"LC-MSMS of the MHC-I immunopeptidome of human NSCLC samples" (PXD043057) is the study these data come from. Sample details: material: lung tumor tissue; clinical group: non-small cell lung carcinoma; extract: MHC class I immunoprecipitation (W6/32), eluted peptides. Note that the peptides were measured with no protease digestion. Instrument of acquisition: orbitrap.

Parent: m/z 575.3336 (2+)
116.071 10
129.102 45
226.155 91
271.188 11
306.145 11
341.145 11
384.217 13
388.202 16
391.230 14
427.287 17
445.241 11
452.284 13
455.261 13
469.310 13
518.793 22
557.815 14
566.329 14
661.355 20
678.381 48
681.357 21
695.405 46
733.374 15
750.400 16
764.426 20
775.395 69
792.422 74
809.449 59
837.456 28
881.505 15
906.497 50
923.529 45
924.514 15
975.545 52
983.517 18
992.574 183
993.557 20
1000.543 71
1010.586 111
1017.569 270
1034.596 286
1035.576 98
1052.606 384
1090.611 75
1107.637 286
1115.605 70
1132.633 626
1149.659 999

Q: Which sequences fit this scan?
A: RRRPENPKP
Confidence in the match: firm, 99%

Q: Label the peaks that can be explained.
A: parent 1149.659, b(8) 1034.596, b(8)-NH3 1017.569, y(2)-H2O 226.155, b(6)-NH3 792.422, b(6) 809.449, y(8)-H2O 975.545, b(7) 906.497, b(5)-NH3 678.381, b(5) 695.405, y(7) 837.456, y(6) 681.357, y(8) 993.557, parent-H2O++ 566.329, y(4) 455.261, b(3)-NH3 452.284, b(3) 469.310, internal PEN 341.145, b(7)-NH3++ 445.241, y(1) 116.071